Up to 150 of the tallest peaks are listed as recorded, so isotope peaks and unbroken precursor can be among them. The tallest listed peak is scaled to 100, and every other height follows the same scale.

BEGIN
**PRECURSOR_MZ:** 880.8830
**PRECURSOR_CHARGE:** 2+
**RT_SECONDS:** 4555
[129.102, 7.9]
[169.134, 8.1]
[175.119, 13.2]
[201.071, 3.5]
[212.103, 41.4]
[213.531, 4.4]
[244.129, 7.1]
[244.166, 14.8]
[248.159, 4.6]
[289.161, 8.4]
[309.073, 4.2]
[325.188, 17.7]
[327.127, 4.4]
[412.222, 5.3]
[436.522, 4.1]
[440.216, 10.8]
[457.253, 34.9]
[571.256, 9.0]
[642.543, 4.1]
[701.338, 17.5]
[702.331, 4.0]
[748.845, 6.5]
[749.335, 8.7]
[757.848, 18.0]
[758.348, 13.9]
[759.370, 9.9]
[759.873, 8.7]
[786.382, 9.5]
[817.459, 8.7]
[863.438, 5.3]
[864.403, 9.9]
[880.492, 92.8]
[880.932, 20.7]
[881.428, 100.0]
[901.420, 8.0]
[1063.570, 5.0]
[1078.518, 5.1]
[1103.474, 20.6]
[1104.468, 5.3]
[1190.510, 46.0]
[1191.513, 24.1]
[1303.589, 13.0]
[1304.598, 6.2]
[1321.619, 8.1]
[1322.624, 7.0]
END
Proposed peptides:
* MDPNLSSDDSQNPANR | 0.99
Mods: none; Monoisotopic mass: 1759.7431 Da; Precursor error: +4.7 ppm; Share of listed intensity explained: 46%; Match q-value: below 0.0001; From protein: X-linked lymphocyte-regulated 3A (Xlr3a, Q99L59); Protein positions: 18-33; Protein's organism: Mus musculus; Neutral mass: 1759.751 Da
Fragment assignments: y11 1190.510; internal PN 212.103; y4 457.253; y11 isotope 1191.513; y10 1103.474; y14^2 757.848; internal PNL 325.188; y14^2 isotope 758.348; y1 175.119; y12 1303.589; internal DPNL 440.216; y7 786.382; b5 571.256; y14-NH3^2 749.335; y2 289.161; y8 901.420; y14-H2O^2 748.845; y12 isotope 1304.598; internal PNLS 412.222; y10 isotope 1104.468

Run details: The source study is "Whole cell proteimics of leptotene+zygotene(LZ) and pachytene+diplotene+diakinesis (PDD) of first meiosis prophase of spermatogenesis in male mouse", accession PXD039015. Derived from Mus musculus. Digest: trypsin. The peptide ions were fragmented by HCD; the mass spectrometer was Q Exactive Plus.